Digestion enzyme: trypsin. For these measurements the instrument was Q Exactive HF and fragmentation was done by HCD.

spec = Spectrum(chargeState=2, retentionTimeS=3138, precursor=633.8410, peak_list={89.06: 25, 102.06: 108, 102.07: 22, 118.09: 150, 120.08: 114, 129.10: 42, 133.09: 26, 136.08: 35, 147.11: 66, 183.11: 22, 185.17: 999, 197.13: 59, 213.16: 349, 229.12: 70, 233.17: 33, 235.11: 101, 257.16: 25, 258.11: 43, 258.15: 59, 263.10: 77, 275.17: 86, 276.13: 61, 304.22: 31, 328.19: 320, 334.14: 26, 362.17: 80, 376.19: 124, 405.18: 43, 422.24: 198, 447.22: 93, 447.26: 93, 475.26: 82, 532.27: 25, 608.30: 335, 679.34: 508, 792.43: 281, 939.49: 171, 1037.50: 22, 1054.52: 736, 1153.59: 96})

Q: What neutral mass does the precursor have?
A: Using (m/z − 1.00728) × 2, the mass is 1265.667 Da.

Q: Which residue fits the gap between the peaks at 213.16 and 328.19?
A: With a residue mass of 115.03, aspartate (D) matches the gap of 115.03.

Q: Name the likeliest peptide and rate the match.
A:
1) IVDFLAGEFQK: 99%

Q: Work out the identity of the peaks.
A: imm. E (102.06); imm. F (120.08); y1-H2O (129.10); y1 (147.11); a2 (185.17); b2 (213.16); int(DF-CO) (235.11); y2-H2O (257.16); int(AGE) (258.11); y2-NH3 (258.15); int(DF) (263.10); y2 (275.17); int(FQ) (276.13); b3 (328.19); int(GEF) (334.14); int(VDF) (362.17); int(DFL) (376.19); int(EFQ) (405.18); y3 (422.24); int(DFLA) (447.22); a4 (447.26); b4 (475.26); y5 (608.30); y6 (679.34); y7 (792.43); y8 (939.49); y9-NH3 (1037.50); y9 (1054.52); y10 (1153.59)

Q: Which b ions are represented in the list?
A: b2, b3 and b4.

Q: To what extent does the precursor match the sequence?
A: +1.5 ppm, based on a calculated m/z of 633.8401.